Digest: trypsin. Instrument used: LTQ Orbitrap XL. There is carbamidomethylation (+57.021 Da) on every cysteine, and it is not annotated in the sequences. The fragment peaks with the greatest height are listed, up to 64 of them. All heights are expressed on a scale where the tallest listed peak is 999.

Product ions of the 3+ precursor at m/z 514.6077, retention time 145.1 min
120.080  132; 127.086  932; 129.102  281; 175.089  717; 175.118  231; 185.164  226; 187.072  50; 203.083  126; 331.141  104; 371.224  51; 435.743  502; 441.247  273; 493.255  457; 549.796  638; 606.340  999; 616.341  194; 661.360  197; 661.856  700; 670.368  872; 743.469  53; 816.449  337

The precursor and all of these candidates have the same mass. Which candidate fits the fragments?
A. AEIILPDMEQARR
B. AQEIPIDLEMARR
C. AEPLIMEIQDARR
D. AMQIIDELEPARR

Answer: D (AMQIIDELEPARR). The number of matched b and y ions is 1 for A, 1 for B, 1 for C and 9 for D.

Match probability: 99%
Assigned peaks:
606.340: y10++
670.368: y11++
175.089: a2+
661.856: y11-NH3++
549.796: y9++
435.743: y7++
493.255: y8++
175.118: y1+
661.360: y11-H2O++
203.083: b2+
331.141: b3+
371.224: y6++